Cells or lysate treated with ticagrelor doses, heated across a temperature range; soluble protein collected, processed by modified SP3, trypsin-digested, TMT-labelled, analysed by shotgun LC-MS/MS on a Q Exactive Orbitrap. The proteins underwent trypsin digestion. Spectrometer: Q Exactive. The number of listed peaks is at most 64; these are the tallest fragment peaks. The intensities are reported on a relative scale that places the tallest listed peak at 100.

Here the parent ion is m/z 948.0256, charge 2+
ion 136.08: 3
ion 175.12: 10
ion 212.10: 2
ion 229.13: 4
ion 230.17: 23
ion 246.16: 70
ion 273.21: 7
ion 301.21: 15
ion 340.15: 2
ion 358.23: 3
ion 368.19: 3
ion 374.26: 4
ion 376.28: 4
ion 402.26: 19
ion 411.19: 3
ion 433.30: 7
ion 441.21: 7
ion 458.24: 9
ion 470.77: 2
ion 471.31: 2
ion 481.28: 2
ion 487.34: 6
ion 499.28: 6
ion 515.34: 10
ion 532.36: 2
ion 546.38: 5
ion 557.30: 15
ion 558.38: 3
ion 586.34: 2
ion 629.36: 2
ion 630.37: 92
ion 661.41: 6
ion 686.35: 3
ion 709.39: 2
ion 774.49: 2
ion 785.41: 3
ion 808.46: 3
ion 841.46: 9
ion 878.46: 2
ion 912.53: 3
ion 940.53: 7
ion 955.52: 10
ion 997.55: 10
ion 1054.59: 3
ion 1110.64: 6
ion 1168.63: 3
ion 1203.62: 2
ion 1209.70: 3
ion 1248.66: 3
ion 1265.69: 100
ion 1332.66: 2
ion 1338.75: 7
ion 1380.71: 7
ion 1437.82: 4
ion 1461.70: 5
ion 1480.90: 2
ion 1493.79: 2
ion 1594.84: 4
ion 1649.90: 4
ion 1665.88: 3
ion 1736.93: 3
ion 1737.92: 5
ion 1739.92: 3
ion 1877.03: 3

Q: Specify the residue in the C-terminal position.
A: Arginine, written R.

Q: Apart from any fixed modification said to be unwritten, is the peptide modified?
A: Yes - a TMT 6/10/11-plex tag on the N-terminus.

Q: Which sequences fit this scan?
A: (tmt)-ATIDPNVGIVEVPDAR (very high, 99%)

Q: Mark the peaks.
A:
y1	175.12
y2	246.16
y4	458.24
y5	557.30
y6	686.35
y7	785.41
y9	955.52
y10	1054.59
y11	1168.63
y12	1265.69
y13	1380.71
y14	1493.79
y15	1594.84
b1	301.21
b2	402.26
b3	515.34
b4	630.37
b6	841.46
b7	940.53
b8	997.55
b9	1110.64
b10	1209.70
b11	1338.75
b12	1437.82
b14	1649.90
y2-NH3	229.13
y4-NH3	441.21
y12-NH3	1248.66
a1	273.21
a2	374.26
a3	487.34
a7	912.53
int(PN)	212.10
int(PNVG)	368.19
int(PNVGI)	481.28
whole tag	230.17

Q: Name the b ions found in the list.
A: b1, b2, b3, b4, b6, b7, b8, b9, b10, b11, b12 and b14.